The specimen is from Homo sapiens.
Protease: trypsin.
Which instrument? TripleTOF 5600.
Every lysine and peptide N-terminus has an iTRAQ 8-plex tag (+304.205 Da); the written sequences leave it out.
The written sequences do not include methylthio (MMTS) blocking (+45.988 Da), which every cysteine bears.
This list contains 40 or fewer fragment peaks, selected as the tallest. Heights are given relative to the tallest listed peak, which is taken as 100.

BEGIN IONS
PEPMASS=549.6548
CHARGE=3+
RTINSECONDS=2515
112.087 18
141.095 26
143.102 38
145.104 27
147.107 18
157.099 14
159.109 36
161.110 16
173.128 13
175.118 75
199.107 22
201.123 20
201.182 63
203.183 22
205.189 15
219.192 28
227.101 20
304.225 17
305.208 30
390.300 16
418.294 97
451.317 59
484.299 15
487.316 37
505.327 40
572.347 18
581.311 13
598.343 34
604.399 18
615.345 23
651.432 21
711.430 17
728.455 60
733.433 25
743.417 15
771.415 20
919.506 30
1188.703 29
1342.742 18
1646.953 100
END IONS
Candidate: LSVEADINGLRR
Posterior probability: 99%
PTMs: only the fixed ones; Formula: C63[13C]7H123N22[15N]O22; Calculated monoisotopic mass: 1645.9418 Da; Mass error: +0.5 ppm; Share of listed intensity explained: 49%; Backbone bonds with an ion: 6 of 11; Taxon: Homo sapiens; Observed mass: 1645.943 Da; Order taken from the database: A5-D6, I7-R11
Peak labels:
1646.953 → parent
418.294 → b1
175.118 → y1
728.455 → y6
505.327 → b2
487.316 → b2-18
598.343 → y5-17
919.506 → b6
733.433 → b4
615.345 → y11^2
604.399 → b3
112.087 → imm. R-17
711.430 → y6-17
390.300 → a1
484.299 → y4-17